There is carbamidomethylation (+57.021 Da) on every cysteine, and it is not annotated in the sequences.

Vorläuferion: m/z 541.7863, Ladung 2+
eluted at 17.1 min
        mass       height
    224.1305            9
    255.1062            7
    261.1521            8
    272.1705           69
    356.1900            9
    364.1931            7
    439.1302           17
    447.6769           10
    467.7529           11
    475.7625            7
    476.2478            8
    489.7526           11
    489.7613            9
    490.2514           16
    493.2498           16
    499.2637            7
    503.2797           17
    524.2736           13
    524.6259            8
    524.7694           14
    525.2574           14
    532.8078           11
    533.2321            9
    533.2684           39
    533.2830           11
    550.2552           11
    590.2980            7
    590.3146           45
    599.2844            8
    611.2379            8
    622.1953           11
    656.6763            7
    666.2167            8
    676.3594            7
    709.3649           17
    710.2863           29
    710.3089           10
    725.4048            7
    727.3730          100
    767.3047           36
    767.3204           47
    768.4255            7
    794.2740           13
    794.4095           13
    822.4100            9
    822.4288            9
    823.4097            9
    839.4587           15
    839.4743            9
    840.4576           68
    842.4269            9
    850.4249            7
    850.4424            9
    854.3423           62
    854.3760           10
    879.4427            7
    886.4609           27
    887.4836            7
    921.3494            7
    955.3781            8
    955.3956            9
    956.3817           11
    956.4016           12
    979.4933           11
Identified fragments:
ion	m/z
y3 +GGK	261.1521
y5 +LE	503.2797
y6 +S	590.3146
y7 +H	727.3730
y7++	364.1931
y8 +I	840.4576
b3 +NQI	356.1900
b4 +H	493.2498
b7 +SLE	822.4100
b8 +G	879.4427
y7-H2O	709.3649
y9-H2O++	475.7625
y9-NH3++	476.2478
a7	794.4095
precursor-NH3++	533.2684
b7 isotope	823.4097
ID: NQIHSLEGGK
Est. probability: 0.99
Mods: none | Molecular formula: C45H75N15O16 | Monoisotopic mass: 1081.5516 Da | Intensity explained: 36% | Bonds covered: 6 of 9 | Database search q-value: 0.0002 | Source protein: Roadblock/LAMTOR2 domain-containing protein (NEF87_002141, A0ABY6HTH6) | Location: 137-146

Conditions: The sample under study is from Candidatus Lokiarchaeum ossiferum. The proteins were cleaved with trypsin. Run on timsTOF HT.